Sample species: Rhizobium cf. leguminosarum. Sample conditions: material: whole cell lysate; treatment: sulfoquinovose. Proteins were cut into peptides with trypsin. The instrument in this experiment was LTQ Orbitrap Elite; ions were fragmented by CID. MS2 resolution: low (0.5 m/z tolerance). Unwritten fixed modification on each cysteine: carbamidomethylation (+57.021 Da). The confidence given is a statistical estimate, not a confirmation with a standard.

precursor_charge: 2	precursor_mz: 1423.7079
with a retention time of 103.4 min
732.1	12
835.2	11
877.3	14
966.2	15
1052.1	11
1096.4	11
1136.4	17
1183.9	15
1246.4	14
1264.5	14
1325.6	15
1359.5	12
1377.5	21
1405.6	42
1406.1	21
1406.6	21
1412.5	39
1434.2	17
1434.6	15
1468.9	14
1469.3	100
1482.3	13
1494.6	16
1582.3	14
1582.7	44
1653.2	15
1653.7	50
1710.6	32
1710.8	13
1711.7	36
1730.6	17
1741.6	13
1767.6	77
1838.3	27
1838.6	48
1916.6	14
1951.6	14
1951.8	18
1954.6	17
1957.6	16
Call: NAALIGAGVGALAGGAIGNYMDQQESELR
Assignment confidence: strong, 90%
Modifications: none
Molecular formula: C120H196N36O42S
Theoretical neutral mass: 2845.4029 Da
Error: -0.6 ppm
Intensity explained: 60%
Observed mass: 2845.401 Da
Order taken from the database: N1-A11, N19-Y20, M21-D22, Q23-R29
Identified fragments:
1412.5	y11
1469.3	y12
1582.7	y13
1653.7	y14
1710.6	y15
1767.6	y16
1838.6	y17
1951.8	y18
1136.4	b14
1264.5	b16
1377.5	b17
1434.6	b18
1711.7	b20
1957.6	b22
877.3	b11-H2O
1246.4	b16-H2O
1359.5	b17-H2O